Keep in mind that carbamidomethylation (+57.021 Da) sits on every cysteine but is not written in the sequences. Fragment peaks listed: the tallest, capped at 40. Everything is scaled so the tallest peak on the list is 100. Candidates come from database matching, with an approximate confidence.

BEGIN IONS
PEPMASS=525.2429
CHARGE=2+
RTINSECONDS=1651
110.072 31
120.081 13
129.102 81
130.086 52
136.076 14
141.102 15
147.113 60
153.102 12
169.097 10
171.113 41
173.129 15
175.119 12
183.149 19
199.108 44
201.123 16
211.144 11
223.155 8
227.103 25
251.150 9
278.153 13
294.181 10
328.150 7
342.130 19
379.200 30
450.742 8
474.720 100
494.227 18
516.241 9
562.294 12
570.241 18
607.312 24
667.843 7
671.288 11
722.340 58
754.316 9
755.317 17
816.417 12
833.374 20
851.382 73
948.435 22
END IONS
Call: TPEDLDTMK, very high, 99%
PTMs: none | Theoretical neutral mass: 1048.4747 Da | Precursor error: -3.3 ppm | Explained intensity: 74% | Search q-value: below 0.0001 | Residues whose order the peaks leave open: none
Matched peaks: y1 = 147.11 | y2 = 278.15 | y3 = 379.20 | y4 = 494.23 | y5 = 607.31 | y6 = 722.34 | y7 = 851.38 | y8 = 948.44 | y8++ = 474.72 | b2 = 199.11 | b3 = 328.15 | b6 = 671.29 | y1-H2O = 129.10 | y1-NH3 = 130.09 | y7-H2O = 833.37 | a2 = 171.11 | p-H2O++ = 516.24 | int PE = 227.10 | int PED = 342.13 | int PEDLD = 570.24

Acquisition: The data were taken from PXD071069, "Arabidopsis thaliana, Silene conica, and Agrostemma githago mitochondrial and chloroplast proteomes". Percoll-gradient chloroplasts from rosette leaves; lysis with PreOmics iST buffer, S-trap trypsin digestion; nanoLC (EASY-nLC 1200, Aurora 25 cm C18, 160 min gradient) on Q Exactive HF, positive ESI, data-dependent top-12 MS/MS; label-free quantification. The sample: organism: Arabidopsis thaliana; strain: Col-0; material: purified chloroplasts from rosette leaves; time: about 9 weeks after sowing; medium: potting mix, short day (10 h light); extract: PreOmics iST lysis, S-trap tryptic digest. For digestion, trypsin was used. The instrument was Q Exactive HF, and the fragmentation method was HCD.